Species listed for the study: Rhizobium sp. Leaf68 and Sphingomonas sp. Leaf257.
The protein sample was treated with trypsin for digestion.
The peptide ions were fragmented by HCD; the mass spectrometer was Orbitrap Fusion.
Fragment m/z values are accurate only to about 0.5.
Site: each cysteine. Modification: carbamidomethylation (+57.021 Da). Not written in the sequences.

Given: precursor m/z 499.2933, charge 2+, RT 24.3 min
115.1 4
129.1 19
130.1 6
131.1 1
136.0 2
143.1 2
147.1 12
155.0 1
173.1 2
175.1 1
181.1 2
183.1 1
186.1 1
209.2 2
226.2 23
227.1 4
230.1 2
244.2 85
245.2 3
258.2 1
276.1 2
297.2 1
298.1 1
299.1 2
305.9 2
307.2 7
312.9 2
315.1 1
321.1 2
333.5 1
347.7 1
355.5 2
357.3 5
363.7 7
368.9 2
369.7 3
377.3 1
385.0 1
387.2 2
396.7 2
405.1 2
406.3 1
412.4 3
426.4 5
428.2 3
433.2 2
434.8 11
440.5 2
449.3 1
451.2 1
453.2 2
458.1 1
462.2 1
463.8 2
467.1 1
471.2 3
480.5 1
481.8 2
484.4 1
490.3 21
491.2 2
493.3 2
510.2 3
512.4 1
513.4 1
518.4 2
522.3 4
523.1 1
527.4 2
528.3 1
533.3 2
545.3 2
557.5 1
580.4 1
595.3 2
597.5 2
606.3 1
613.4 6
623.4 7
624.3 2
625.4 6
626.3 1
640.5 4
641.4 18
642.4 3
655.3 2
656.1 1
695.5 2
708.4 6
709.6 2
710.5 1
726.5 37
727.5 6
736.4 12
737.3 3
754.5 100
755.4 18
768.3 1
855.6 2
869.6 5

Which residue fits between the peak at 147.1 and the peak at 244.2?
gap=97.1; residue=proline (P); residue mass=97.1

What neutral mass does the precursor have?
996.572 Da, from (m/z − 1.00728) × 2.

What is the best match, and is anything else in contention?
EGQRGLLPK, high, 99%

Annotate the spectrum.
147.1 is y1 +K | 244.2 is y2 +P | 357.3 is y3 +L | 434.8 is y8(2+) | 471.2 is b4 | 641.4 is b6 +GL | 754.5 is b7 +L | 129.1 is y1-H2O | 226.2 is y2-H2O | 623.4 is b6-H2O | 736.4 is b7-H2O | 726.5 is a7 | 490.3 is p-H2O(2+) | 642.4 is b6+i | 755.4 is b7+i

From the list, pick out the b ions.
b4, b6 and b7.

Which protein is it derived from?
DUF2171 domain-containing protein (N4G62_07690, A0ABU5LPN5, Sphingomonas sanguinis), residues 272 to 280; it is shared, with other genes numbering 4.

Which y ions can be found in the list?
y1, y2, y3 and y8.

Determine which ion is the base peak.
The signal at m/z 754.5 corresponds to b7, namely the first 7 residues (EGQRGLL), charge 1+.